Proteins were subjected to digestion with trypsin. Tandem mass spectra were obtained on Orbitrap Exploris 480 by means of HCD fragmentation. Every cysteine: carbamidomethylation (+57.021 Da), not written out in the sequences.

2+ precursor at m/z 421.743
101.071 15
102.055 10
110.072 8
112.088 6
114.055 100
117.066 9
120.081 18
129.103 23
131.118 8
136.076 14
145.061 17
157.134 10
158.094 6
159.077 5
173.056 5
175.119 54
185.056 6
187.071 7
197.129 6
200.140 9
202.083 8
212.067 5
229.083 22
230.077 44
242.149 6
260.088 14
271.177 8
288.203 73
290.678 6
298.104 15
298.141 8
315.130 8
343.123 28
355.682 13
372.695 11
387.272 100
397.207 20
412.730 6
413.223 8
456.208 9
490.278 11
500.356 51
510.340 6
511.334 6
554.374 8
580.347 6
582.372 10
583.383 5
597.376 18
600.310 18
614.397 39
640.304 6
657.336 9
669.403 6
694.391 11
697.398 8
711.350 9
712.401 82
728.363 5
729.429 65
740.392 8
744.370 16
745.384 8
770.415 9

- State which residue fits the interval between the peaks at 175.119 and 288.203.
  Here the gap is 113.084, a match for leucine or isoleucine (L/I) with its residue mass of 113.084.

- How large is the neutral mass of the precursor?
  841.471 Da, where the mass equals 2 times (m/z − 1.00728).

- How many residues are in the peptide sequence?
  Residues: 7.

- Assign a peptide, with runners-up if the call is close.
  1) (ac)-ADNLVLR - 0.99

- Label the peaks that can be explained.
  112.088 imm(R-NH3) | 114.055 b1 | 158.094 y1-NH3 | 175.119 y1 | 202.083 int(DN-CO) | 229.083 b2 | 230.077 int(DN) | 271.177 y2-NH3 | 288.203 y2 | 315.130 a3 | 343.123 b3 | 387.272 y3 | 412.730 parent-H2O 2+ | 413.223 parent-NH3 2+ | 456.208 b4 | 500.356 y4 | 597.376 y5-NH3 | 614.397 y5 | 712.401 y6-NH3 | 729.429 y6

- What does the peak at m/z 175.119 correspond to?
  m/z 175.119 represents y1, namely the last residue (R), charge 1+.

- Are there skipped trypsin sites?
  Count: 0.

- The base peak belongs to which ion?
  At m/z 387.272: y3, corresponding to the last 3 residues (VLR), charge 1+.

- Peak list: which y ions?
  y1, y2, y3, y4, y5 and y6.